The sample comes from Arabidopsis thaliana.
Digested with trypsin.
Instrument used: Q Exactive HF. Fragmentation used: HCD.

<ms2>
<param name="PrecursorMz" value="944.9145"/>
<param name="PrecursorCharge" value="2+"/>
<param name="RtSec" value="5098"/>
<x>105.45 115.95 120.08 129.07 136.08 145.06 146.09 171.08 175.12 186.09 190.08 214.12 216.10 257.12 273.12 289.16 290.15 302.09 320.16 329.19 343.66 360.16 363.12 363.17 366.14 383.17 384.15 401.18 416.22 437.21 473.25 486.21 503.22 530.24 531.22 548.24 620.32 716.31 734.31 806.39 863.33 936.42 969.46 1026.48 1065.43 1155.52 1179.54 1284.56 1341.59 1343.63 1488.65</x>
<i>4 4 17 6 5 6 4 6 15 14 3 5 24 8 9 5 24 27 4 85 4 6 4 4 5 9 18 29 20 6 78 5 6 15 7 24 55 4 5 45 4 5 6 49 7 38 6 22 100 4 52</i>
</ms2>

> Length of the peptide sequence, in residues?
Length: 18 residues.

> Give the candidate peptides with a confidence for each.
1. SGAGQFGEEGYWFGSPGR (firm)

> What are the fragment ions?
175.12,y1
329.19,y3
416.22,y4
473.25,y5
620.32,y6
806.39,y7
969.46,y8
1026.48,y9
1155.52,y10
1284.56,y11
1341.59,y12
1488.65,y13
145.06,b2
216.10,b3
273.12,b4
401.18,b5
548.24,b6
734.31,b8
383.17,b5-H2O
384.15,b5-NH3
530.24,b6-H2O
531.22,b6-NH3
716.31,b8-H2O
1065.43,b11-H2O
129.07,internal GA
186.09,internal GQ
257.12,internal AGQ
120.08,Imm-F
136.08,Imm-Y

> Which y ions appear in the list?
y1, y3, y4, y5, y6, y7, y8, y9, y10, y11, y12 and y13.

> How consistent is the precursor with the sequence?
The calculated value is m/z 944.9161, and the resulting error is -1.7 ppm.

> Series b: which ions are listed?
b2, b3, b4, b5, b6 and b8.